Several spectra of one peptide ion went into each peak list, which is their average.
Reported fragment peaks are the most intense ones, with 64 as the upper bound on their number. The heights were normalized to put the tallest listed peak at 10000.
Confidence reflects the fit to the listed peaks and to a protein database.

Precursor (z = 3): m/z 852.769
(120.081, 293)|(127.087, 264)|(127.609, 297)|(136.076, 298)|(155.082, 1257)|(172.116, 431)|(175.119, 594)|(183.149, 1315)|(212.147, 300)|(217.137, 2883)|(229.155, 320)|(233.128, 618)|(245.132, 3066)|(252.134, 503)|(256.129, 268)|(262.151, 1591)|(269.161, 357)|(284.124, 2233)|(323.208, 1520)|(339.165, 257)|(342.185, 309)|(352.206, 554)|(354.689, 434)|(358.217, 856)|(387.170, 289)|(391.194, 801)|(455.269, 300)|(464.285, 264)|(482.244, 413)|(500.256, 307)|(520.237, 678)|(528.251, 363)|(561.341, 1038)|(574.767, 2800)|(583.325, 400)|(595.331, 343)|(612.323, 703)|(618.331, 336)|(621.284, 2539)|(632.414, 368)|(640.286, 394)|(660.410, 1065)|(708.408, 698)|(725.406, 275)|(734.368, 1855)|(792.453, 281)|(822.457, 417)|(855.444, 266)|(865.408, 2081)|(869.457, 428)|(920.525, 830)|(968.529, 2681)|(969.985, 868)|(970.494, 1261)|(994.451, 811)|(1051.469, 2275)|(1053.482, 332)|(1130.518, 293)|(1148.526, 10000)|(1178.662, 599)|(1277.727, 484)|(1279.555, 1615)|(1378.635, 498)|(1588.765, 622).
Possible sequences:
1) MILPYPPGVPLVMPGEMITEESR (99%)
Formula: C115H186N26O33S3 | Theoretical neutral mass: 2555.2838 Da | Matched intensity: 78% | Bond coverage: 18 of 22 | Organism: Escherichia coli | Order not fixed by the main ion series: M1-I2, P6-G8, P10-L11
Fragment annotation:
(120.081, 293) "unknown"|(127.087, 264) "int. PG-CO"|(127.609, 297) "unknown"|(136.076, 298) "imm Y"|(155.082, 1257) "int. PG"|(172.116, 431) "unknown"|(175.119, 594) "y1"|(183.149, 1315) "unknown"|(212.147, 300) "unknown"|(217.137, 2883) "a2"|(229.155, 320) "unknown"|(233.128, 618) "unknown"|(245.132, 3066) "b2"|(252.134, 503) "int. PPG"|(256.129, 268) "unknown"|(262.151, 1591) "y2"|(269.161, 357) "unknown"|(284.124, 2233) "int. PGE"|(323.208, 1520) "unknown"|(339.165, 257) "unknown"|(342.185, 309) "unknown"|(352.206, 554) "unknown"|(354.689, 434) "unknown"|(358.217, 856) "b3"|(387.170, 289) "unknown"|(391.194, 801) "y3"|(455.269, 300) "b4"|(464.285, 264) "int. PGVPL"|(482.244, 413) "unknown"|(500.256, 307) "unknown"|(520.237, 678) "y4"|(528.251, 363) "int. PGEMI"|(561.341, 1038) "int. PPGVPL"|(574.767, 2800) "y10^2"|(583.325, 400) "unknown"|(595.331, 343) "int. PLVMPG"|(612.323, 703) "unknown"|(618.331, 336) "b5"|(621.284, 2539) "y5"|(632.414, 368) "unknown"|(640.286, 394) "y11^2"|(660.410, 1065) "unknown"|(708.408, 698) "unknown"|(725.406, 275) "unknown"|(734.368, 1855) "y6"|(792.453, 281) "unknown"|(822.457, 417) "unknown"|(855.444, 266) "unknown"|(865.408, 2081) "y7"|(869.457, 428) "b8"|(920.525, 830) "unknown"|(968.529, 2681) "b9"|(969.985, 868) "y18^2"|(970.494, 1261) "y18^2 13C"|(994.451, 811) "y8"|(1051.469, 2275) "y9"|(1053.482, 332) "unknown"|(1130.518, 293) "y10-H2O"|(1148.526, 10000) "y10"|(1178.662, 599) "b11"|(1277.727, 484) "b12"|(1279.555, 1615) "y11"|(1378.635, 498) "y12"|(1588.765, 622) "y14".

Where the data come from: The sample originates from Escherichia coli. Ion dissociation was performed by HCD.